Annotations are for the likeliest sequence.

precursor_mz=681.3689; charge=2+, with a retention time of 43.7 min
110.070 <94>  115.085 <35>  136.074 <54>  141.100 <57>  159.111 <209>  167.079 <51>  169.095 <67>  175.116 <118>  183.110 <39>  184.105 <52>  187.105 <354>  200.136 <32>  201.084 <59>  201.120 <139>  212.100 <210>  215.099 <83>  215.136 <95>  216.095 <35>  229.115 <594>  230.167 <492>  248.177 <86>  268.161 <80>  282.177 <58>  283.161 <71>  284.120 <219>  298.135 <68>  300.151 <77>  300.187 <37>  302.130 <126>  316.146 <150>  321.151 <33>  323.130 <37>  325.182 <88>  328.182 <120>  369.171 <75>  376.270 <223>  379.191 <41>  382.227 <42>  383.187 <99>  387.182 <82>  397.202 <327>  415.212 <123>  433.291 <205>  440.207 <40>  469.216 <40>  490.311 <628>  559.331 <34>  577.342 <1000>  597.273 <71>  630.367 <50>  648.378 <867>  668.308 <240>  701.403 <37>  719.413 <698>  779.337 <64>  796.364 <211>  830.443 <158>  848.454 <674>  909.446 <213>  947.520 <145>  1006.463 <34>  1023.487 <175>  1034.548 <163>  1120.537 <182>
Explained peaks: 376.27 y(1) +K[+229.1629], 433.29 y(2) +G, 490.31 y(3) +G, 577.34 y(4) +S, 648.38 y(5) +A, 719.41 y(6) +A, 848.45 y(7) +E, 947.52 y(8) +V, 1034.55 y(9) +S, 229.12 b(2) +ID, 328.18 b(3) +V, 415.21 b(4) +S, 559.33 y(4)-18, 630.37 y(5)-18, 701.40 y(6)-18, 830.44 y(7)-18, 397.20 b(4)-18, 201.12 a(2), 300.19 a(3), 159.11 int. VS-28, 169.10 int. VS-18, 187.11 int. VS, 201.08 int. EA, 215.10 int. DV, 216.10 int. ASG, 284.12 int. DVS-18, 298.14 int. SVE-18, 300.15 int. VEA, 302.13 int. DVS, 316.15 int. SVE, 387.18 int. SVEA, 230.17 cleaved tag
ID: IDVSVEAASGGK[+229.1629] (almost certain, 99%)
PTMs: a TMT 6/10/11-plex tag on K12
Formula: C55[13C]4H101N14[15N]O21
Calculated monoisotopic mass: 1360.7401 Da
Bond coverage: 10 of 11
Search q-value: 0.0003
Source protein: Dihydrolipoyl dehydrogenase, mitochondrial (Dld, O08749)
Position in protein: 289-300
Taxon: Mus musculus
Residues the ladder does not order: I1-D2

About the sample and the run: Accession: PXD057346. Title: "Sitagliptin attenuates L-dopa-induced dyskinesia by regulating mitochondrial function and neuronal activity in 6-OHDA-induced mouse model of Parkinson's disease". This sample is of Mus musculus origin. Proteolytic enzyme: trypsin. Instrument: Orbitrap Exploris 240; fragmentation: HCD.